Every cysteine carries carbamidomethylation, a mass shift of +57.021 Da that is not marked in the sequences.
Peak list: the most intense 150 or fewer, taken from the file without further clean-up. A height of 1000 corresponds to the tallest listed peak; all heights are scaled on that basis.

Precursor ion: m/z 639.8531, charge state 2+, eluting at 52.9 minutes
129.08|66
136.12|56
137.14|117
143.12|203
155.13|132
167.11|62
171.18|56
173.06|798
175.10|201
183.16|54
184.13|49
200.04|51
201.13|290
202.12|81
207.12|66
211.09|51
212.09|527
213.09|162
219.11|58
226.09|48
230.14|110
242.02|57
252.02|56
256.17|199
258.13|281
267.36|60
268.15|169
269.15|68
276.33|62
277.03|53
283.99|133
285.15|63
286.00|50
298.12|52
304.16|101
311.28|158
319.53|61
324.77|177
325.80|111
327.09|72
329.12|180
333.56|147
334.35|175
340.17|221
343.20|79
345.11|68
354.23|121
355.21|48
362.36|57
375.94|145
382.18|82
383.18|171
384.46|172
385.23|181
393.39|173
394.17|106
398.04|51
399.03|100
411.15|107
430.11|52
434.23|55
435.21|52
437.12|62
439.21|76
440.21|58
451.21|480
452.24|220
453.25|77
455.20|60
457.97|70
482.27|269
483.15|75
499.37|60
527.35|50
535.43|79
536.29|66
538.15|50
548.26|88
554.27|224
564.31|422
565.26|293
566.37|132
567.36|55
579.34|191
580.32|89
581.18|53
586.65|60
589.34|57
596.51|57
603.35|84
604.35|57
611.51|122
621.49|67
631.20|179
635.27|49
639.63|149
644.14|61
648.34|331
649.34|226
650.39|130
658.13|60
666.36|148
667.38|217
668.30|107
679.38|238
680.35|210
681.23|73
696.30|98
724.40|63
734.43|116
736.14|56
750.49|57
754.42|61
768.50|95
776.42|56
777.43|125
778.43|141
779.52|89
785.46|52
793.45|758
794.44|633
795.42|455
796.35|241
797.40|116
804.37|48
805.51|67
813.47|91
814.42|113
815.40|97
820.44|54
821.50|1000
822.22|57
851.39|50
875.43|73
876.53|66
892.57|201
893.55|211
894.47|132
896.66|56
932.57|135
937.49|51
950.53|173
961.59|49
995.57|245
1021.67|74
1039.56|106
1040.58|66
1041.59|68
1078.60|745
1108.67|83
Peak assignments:
y1 155.13
y2 268.15
y3 383.18
y4 482.27
y6 724.40
y7 821.50
y8 950.53
y9 1021.67
y10 1078.60
b2 201.13
b3 258.13
b4 329.12
y1-18 137.14
y8-18 932.57
b2-18 183.16
b4-18 311.28
a2 173.06
a3 230.14
y4 M+1 483.15
Best match: SLGAEPLEVDLK[+8.0142]
P(correct): 0.99
Elemental formula: C50[13C]6H95N11[15N]2O20 | Theoretical neutral mass: 1277.6958 Da | Precursor mass error: -3.3 ppm | Share of listed intensity explained: 24% | Bonds covered: 9 of 11 | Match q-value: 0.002 | Source protein: NAD(P) transhydrogenase, mitochondrial (NNT, Q13423) | Protein's organism: Homo sapiens

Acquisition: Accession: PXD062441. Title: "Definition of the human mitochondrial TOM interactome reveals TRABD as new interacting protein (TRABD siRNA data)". This one is from Homo sapiens. Sample conditions: strain: HEK293 Flp-In T-REx; material: whole cell lysate; medium: SILAC DMEM high glucose with 10% dialyzed FBS; time: 72 h after siRNA transfection; silac mix: TRABD siRNA versus non-targeting siRNA. For digestion, trypsin was used. MS instrument: Orbitrap Ascend | fragmentation: HCD. Fragment tolerance: 0.5 m/z.